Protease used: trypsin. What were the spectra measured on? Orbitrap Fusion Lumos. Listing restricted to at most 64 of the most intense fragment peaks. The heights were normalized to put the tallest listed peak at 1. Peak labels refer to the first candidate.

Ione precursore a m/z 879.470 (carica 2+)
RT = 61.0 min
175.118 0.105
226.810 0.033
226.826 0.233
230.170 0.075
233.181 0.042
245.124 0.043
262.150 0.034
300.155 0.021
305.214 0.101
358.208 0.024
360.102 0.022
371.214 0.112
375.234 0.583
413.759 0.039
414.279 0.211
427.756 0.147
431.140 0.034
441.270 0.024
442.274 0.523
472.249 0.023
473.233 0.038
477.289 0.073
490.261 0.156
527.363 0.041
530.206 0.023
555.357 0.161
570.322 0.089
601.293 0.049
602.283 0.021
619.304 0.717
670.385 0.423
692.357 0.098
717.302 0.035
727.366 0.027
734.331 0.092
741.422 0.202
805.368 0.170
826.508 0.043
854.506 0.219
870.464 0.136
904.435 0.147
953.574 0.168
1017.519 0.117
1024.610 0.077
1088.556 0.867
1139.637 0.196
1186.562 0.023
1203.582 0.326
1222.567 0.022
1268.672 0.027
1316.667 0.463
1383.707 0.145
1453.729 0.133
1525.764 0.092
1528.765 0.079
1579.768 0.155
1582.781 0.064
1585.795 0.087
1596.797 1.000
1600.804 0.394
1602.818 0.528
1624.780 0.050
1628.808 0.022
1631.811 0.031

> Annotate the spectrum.
175.118,y1+
245.124,y2-NH3+
262.150,y2+
300.155,internal-LDA
305.214,whole tag
358.208,y3-NH3+
360.102,internal-DED
375.234,y3+
414.279,a1+
431.140,internal-ADED
442.274,b1+
472.249,y4-H2O+
473.233,y4-NH3+
477.289,b6++
490.261,y4+
527.363,a2+
555.357,b2+
570.322,b8++
601.293,y5-H2O+
602.283,y5-NH3+
619.304,y5+
670.385,b3+
692.357,b10++
717.302,y6-NH3+
734.331,y6+
741.422,b4+
805.368,y7+
826.508,a5+
854.506,b5+
870.464,precursor-H2O++
904.435,y8+
953.574,b6+
1017.519,y9+
1024.610,b7+
1088.556,y10+
1139.637,b8+
1186.562,y11-NH3+
1203.582,y11+
1268.672,b9+
1316.667,y12+
1383.707,b10+

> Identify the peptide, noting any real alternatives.
  [TMTpro]-HLDALVADEDLSR: almost certain, 99%

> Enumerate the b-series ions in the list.
b1, b2, b3, b4, b5, b6, b7, b8, b9 and b10.